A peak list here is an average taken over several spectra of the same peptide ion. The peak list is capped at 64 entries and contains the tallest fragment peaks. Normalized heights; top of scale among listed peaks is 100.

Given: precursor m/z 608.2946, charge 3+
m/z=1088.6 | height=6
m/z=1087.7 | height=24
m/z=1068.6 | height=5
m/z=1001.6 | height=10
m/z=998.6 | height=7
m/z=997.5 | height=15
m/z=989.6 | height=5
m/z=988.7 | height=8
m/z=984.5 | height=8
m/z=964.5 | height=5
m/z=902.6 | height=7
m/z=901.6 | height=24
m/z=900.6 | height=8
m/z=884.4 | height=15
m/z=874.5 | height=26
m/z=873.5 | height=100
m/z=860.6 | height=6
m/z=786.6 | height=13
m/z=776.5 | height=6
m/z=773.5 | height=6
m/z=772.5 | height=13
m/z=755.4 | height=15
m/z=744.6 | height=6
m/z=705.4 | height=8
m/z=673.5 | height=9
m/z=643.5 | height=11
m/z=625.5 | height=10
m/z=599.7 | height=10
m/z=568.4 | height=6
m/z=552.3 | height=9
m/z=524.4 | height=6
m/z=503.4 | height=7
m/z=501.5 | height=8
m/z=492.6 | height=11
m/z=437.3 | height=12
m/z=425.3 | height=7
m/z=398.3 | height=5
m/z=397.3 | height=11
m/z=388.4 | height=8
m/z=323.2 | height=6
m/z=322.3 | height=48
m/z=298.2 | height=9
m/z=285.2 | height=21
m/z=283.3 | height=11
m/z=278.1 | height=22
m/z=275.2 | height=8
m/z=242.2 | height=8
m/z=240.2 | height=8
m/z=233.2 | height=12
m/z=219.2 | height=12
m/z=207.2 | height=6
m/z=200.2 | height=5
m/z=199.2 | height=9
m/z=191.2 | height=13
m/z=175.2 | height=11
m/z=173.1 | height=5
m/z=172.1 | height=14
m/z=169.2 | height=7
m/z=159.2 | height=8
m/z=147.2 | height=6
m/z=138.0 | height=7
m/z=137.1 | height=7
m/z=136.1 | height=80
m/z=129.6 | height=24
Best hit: GGYFIGNLQPAHMDFR
Estimated confidence: firm
Modified residues: none; Formula: C83H119N23O22S; Calculated mass: 1821.8621 Da; Intensity explained: 48%; Bond coverage: 12 of 15; Order not fixed by the main ion series: G1-Y3, N7-L8
Explained peaks: y1 175.2 | y2 322.3 | y3 437.3 | y3(2+) 219.2 | y4 568.4 | y5 705.4 | y6 776.5 | y7 873.5 | y8 1001.6 | y8(2+) 501.5 | y11(2+) 643.5 | b3 278.1 | b4 425.3 | b6(2+) 298.2 | b10(2+) 524.4 | y8-17 984.5 | a4 397.3 | Y immonium 136.1 | y7 13C 874.5

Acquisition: The sample was prepared from Zea mays. Fragmentation was done with HCD. Low-resolution MS/MS; allow 0.5 m/z on fragment masses.